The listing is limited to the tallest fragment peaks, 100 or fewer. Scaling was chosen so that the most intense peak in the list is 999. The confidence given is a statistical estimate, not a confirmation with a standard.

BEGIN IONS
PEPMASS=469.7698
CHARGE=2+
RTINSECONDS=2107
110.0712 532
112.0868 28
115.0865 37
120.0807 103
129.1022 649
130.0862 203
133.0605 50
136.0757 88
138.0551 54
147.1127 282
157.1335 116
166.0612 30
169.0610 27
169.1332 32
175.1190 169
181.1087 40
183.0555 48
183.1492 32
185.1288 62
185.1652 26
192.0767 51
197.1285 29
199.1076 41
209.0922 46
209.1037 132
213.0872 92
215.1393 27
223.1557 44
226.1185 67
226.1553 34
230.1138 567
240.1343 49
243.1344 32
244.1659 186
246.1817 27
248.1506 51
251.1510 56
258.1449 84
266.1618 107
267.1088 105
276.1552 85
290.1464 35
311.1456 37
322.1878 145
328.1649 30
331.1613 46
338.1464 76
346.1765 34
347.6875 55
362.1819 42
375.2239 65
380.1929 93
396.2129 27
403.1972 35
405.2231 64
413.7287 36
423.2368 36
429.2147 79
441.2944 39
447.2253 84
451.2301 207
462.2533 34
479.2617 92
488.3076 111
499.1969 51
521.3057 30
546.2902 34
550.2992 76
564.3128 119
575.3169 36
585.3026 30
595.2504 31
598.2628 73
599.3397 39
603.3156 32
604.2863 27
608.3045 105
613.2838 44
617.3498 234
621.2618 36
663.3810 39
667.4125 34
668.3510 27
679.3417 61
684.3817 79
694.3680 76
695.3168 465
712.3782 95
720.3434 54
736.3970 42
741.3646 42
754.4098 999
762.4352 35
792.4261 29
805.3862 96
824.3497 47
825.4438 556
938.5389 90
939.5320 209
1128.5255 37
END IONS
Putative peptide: IAHEIVEK, 99%
Modified residues: none | Formula: C42H71N11O13 | Monoisotopic mass: 937.5233 Da | Precursor mass error: +1.9 ppm | Explained intensity: 49% | Bonds covered: 7 of 7 | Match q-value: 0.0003 | Neutral mass: 937.525 Da | Order not fixed by the main ion series: none
Marked peaks:
  110.07 imm. H
  129.10 y1-H2O
  130.09 y1-NH3
  147.11 y1
  157.13 a2
  185.13 b2
  226.12 b4++
  258.14 y2-H2O
  276.16 y2
  322.19 b3
  338.15 internal AHE
  362.18 internal HEI-H2O
  375.22 y3
  380.19 internal HEI
  423.24 a4
  451.23 b4
  479.26 internal HEIV
  488.31 y4
  564.31 b5
  599.34 y5-H2O
  617.35 y5
  663.38 b6
  736.40 y6-H2O
  754.41 y6
  792.43 b7
  825.44 y7

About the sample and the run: The proteins were cleaved with trypsin. Source instrument: Orbitrap Exploris 480.